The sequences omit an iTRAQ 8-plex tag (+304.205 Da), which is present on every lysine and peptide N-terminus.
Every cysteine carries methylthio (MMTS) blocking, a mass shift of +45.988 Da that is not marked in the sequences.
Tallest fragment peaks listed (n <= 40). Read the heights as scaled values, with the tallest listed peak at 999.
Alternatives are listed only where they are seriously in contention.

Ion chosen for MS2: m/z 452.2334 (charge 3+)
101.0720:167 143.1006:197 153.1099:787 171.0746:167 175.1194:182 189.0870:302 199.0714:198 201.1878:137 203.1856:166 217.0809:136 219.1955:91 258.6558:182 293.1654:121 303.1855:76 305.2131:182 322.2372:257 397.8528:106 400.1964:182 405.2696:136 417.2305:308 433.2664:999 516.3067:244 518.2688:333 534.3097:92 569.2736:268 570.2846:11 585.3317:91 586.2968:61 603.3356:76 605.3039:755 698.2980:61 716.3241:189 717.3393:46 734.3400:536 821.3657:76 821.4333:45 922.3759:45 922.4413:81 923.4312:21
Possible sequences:
1) QTSESTNQR (firm, 99%)
PTMs: only the fixed ones | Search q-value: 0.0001 | Protein: Transmembrane emp24 domain-containing protein 9 (TMED9, Q9BVK6) | Order taken from the database: T6-Q8
Fragment matches:
- 101.0720: imm. Q
- 171.0746: internal TS-H2O
- 175.1194: y1
- 189.0870: internal TS
- 199.0714: internal SE-H2O
- 217.0809: internal SE
- 305.2131: tag ion
- 400.1964: y3-NH3
- 405.2696: a1
- 433.2664: b1
- 516.3067: b2-H2O
- 518.2688: y4
- 534.3097: b2
- 603.3356: b3-H2O
- 605.3039: y5
- 716.3241: y6-H2O
- 734.3400: y6
- 821.3657: y7

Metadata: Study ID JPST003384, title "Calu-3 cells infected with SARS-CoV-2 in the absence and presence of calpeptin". This one is from Homo sapiens. Protein cleavage by trypsin. Which instrument? TripleTOF 5600.